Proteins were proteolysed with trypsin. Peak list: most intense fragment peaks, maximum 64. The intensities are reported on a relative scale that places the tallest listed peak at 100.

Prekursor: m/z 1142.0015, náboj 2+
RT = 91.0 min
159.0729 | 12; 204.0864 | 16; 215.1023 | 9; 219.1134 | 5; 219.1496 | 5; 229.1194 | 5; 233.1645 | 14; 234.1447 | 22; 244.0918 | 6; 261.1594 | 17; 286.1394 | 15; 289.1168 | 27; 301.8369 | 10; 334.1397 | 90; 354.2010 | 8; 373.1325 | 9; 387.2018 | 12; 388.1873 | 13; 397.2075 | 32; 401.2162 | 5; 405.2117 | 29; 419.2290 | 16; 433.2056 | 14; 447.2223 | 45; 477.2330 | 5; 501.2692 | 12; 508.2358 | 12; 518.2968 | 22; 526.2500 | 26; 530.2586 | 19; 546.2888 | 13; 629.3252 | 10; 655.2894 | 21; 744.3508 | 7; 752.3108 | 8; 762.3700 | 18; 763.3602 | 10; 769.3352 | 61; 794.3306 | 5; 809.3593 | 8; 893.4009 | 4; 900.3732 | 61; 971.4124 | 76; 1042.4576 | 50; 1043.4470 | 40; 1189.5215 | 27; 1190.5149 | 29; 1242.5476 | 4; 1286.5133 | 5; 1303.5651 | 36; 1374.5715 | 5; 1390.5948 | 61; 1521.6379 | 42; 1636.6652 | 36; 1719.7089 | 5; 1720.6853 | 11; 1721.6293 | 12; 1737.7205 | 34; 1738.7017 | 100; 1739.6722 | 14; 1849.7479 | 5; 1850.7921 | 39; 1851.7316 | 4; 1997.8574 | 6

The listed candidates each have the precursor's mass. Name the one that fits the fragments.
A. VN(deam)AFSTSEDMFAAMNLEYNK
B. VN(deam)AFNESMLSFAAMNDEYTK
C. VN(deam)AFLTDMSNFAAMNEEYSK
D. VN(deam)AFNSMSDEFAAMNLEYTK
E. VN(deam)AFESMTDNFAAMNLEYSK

Option C: VN(deam)AFLTDMSNFAAMNEEYSK.

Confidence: confident
Peak assignments: 334.14 -> N(deam)AF internal, 971.41 -> y(8), 1390.59 -> y(12), 769.34 -> y(6), 900.37 -> y(7), 1042.46 -> y(9), 447.22 -> N(deam)AFL internal, 1521.64 -> y(13), 1850.79 -> y(16), 1303.57 -> y(11), 1636.67 -> y(14), 1737.72 -> y(15), 397.21 -> y(3), 405.21 -> a(4), 1190.51 -> y(10) isotope, 1189.52 -> y(10), 526.25 -> y(4), 234.14 -> y(2), 518.30 -> a(5), 655.29 -> y(5), 762.37 -> b(7), 261.16 -> FL internal, 286.14 -> b(3), 233.16 -> FL-CO internal, 433.21 -> b(4), 546.29 -> b(5), 508.24 -> y(4)-H2O, 1720.69 -> y(15)-NH3, 629.33 -> b(6)-H2O, 373.13 -> NEE internal, 215.10 -> b(2), 752.31 -> y(6)-NH3, 744.35 -> b(7)-H2O, 244.09 -> NE internal, 1997.86 -> y(17), 219.11 -> AF internal, 1719.71 -> y(15)-H2O, 477.23 -> FLTD internal, 1286.51 -> y(11)-NH3, 893.40 -> b(8)